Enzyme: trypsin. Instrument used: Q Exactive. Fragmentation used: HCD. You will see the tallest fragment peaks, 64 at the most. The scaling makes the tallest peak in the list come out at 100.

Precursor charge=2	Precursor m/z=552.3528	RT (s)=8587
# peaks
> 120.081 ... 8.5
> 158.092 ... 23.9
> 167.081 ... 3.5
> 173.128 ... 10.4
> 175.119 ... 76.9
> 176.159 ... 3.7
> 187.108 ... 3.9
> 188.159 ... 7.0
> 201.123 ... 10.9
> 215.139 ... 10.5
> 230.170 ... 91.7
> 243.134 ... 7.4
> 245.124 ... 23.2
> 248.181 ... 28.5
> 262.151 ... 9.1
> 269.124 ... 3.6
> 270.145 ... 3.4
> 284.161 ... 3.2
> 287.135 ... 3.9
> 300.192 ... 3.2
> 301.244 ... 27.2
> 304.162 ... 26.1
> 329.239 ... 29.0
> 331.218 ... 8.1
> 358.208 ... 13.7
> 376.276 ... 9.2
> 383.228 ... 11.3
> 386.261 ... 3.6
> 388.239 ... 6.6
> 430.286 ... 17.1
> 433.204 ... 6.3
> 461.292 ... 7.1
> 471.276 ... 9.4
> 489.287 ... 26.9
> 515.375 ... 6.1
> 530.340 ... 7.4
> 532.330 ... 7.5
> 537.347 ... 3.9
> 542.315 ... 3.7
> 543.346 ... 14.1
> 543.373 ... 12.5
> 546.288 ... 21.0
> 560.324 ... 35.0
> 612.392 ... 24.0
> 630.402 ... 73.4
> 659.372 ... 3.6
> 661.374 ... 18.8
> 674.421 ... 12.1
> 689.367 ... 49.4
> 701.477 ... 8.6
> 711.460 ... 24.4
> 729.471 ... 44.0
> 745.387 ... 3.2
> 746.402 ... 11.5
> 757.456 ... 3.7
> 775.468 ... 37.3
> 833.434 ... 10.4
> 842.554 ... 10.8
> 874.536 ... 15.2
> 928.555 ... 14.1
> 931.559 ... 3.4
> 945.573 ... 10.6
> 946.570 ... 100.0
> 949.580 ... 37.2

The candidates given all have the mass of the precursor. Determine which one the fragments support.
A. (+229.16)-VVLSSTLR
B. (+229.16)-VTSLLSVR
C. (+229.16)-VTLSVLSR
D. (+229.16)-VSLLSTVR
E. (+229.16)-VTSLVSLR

Option: C; peptide: (+229.16)-VTLSVLSR.

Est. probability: 99%
Fragment matches:
158.092,y1-NH3
173.128,int(LS-CO)
175.119,y1
187.108,int(SV)
201.123,int(LS)
215.139,int(TL)
230.170,intact tag
245.124,y2-NH3
262.151,y2
300.192,int(LSV)
301.244,a1
329.239,b1
358.208,y3-NH3
388.239,y7^2
430.286,b2
515.375,a3
543.346,precursor-H2O^2
543.373,b3
612.392,b4-H2O
630.402,b4
674.421,y6
701.477,a5
711.460,b5-H2O
729.471,b5
757.456,y7-H2O
775.468,y7
842.554,b6